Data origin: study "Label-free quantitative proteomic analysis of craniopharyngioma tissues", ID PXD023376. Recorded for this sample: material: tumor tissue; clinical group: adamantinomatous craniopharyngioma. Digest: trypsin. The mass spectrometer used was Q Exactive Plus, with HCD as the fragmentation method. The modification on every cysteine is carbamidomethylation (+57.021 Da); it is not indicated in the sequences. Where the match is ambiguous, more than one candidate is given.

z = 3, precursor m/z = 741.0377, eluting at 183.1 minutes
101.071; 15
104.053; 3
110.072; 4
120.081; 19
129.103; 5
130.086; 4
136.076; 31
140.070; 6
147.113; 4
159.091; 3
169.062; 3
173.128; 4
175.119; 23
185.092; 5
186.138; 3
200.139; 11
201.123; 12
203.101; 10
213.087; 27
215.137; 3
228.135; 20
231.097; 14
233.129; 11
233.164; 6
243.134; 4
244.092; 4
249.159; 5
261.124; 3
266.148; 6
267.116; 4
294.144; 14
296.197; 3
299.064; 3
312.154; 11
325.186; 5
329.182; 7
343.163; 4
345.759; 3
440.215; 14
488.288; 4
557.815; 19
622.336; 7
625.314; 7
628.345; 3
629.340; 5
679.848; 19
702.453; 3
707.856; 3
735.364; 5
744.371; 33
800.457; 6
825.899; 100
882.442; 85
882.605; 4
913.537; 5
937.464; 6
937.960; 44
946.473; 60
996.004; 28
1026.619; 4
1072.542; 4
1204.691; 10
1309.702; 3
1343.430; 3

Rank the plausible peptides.
#1 ETVQLYEDEVRELEEALR, probability 99%

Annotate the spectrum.
825.90 y13 2+, 882.44 y14 2+, 946.47 y15 2+, 937.96 y15-NH3 2+, 744.37 y12 2+, 136.08 immonium Y, 996.00 y16 2+, 213.09 b2-H2O, 175.12 y1, 228.14 internal VQ, 557.82 y9 2+, 679.85 y11 2+, 101.07 immonium Q, 440.22 b4-H2O, 231.10 b2, 201.12 internal TV, 312.15 b3-H2O, 200.14 internal VQ-CO, 203.10 a2, 622.34 y10 2+, 329.18 internal TVQ, 937.46 y15-H2O 2+, 735.36 prec-NH3 3+, 173.13 internal TV-CO, 243.13 internal EL, 488.29 y4, 215.14 internal EL-CO

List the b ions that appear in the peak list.
b2.

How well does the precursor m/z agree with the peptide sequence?
We calculate m/z 741.0376, so the error is +0.1 ppm.

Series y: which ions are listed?
y1, y4, y9, y10, y11, y12, y13, y14, y15 and y16.